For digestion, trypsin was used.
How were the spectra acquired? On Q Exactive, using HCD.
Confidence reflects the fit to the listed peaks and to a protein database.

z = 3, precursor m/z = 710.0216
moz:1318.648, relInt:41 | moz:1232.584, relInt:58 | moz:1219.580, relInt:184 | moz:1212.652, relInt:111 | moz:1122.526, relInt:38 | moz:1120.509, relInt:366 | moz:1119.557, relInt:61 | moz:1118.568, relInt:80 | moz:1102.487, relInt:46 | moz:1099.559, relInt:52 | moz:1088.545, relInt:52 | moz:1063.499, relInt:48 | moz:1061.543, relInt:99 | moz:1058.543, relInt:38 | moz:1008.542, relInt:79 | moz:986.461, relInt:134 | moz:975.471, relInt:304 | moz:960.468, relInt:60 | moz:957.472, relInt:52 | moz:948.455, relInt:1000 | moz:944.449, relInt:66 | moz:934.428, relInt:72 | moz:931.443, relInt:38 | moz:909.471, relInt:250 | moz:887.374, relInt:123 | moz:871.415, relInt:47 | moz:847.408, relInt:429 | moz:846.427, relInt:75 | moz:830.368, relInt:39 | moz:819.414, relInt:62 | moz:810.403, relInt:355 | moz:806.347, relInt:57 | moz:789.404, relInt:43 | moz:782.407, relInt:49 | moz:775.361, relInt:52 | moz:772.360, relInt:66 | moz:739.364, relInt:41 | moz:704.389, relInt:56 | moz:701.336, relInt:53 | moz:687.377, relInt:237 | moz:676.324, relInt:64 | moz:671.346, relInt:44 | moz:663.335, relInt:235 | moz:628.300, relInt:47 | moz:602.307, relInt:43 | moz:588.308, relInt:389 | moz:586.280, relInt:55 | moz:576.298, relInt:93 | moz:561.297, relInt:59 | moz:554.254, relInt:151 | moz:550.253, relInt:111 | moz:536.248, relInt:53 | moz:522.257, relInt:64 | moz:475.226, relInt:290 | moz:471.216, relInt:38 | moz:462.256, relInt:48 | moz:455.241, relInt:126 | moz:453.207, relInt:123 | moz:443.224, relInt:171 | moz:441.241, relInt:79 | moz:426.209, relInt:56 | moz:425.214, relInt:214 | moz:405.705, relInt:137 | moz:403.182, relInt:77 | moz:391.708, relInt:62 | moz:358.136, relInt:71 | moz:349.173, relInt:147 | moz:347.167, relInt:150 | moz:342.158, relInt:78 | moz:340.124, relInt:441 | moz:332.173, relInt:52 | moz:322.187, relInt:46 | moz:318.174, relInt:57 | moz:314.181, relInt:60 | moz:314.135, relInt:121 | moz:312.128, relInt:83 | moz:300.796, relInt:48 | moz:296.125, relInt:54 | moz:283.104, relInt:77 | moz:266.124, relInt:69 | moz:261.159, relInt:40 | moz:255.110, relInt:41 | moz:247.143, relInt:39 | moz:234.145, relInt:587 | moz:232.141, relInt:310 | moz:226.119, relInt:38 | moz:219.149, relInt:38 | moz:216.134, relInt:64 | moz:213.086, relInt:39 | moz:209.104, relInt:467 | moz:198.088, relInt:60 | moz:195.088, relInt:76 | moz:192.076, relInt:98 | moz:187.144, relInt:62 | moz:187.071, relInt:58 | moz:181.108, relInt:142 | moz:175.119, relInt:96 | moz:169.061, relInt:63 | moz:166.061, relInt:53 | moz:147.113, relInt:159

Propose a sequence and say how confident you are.
AHGHFLFVVGEDDKNLN[Deamidated]SK
Confidence: near certain
Runners-up: n/a

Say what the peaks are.
147.113 is y1 | 234.145 is y2 | 349.173 is y3 | 462.256 is y4 | 576.298 is y5 | 704.389 is y6 | 819.414 is y7 | 1063.499 is y9 | 1120.509 is y10 | 1219.580 is y11 | 1318.648 is y12 | 960.468 is y17^2+ | 209.104 is b2 | 266.124 is b3 | 403.182 is b4 | 550.253 is b5 | 663.335 is b6 | 332.173 is b6^2+ | 810.403 is b7 | 405.705 is b7^2+ | 909.471 is b8 | 455.241 is b8^2+ | 1008.542 is b9 | 216.134 is y2-H2O | 1102.487 is y10-H2O | 181.108 is a2 | 522.257 is a5 | 782.407 is a7 | 342.158 is internal-GHF

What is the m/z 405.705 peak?
For m/z 405.705, the assignment is b7^2+: the first 7 residues (AHGHFLF), charge 2+.

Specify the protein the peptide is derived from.
Bile acid-CoA:amino acid N-acyltransferase (Baat, Q63276), residues 316 to 334.

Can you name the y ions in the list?
y1, y2, y3, y4, y5, y6, y7, y9, y10, y11, y12 and y17.

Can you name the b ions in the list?
b2, b3, b4, b5, b6, b7, b8 and b9.